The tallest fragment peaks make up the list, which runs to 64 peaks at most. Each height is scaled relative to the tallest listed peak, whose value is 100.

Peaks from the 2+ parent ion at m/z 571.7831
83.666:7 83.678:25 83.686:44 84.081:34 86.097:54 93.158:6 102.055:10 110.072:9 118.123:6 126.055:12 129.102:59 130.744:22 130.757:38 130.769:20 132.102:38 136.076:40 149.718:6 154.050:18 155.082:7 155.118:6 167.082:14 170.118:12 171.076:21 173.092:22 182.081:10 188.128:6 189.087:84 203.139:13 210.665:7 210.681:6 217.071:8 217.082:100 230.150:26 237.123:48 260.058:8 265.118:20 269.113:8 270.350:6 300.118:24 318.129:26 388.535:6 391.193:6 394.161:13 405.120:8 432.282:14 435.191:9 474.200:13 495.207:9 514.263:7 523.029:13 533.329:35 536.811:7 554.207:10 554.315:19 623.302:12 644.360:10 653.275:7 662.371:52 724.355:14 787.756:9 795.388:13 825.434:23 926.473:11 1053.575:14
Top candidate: SETYETKTAL, probability 99%
Theoretical neutral mass: 1141.5503 Da | Precursor error: +1.2 ppm | Explained intensity: 56% | Bond coverage: 7 of 9 | Stretches of unproven order: S1-E2, K7-T8
Assignments:
m/z 84.08: immonium K-NH3
m/z 86.10: immonium L/I
m/z 102.06: immonium E
m/z 132.10: y1
m/z 136.08: immonium Y
m/z 155.08: int(TA-H2O)
m/z 173.09: int(TA)
m/z 189.09: a2
m/z 203.14: y2
m/z 217.08: b2
m/z 230.15: int(TK)
m/z 237.12: int(TY-CO)
m/z 265.12: int(TY)
m/z 300.12: b3-H2O
m/z 318.13: b3
m/z 394.16: int(ETY)
m/z 432.28: y4
m/z 495.21: int(TYET)
m/z 533.33: y5
m/z 644.36: y6-H2O
m/z 662.37: y6
m/z 825.43: y7

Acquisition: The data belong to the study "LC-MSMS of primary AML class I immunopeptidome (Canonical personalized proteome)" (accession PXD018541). Organism(s): Homo sapiens. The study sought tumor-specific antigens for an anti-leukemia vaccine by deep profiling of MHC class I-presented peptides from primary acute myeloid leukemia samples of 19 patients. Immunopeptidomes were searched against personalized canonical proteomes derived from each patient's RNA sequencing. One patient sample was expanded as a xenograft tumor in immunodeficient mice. Experimental condition: material: leukemic blasts; clinical group: acute myeloid leukemia; extract: MHC class I peptides. Digestion enzyme: none used. These spectra were measured on Q Exactive HF.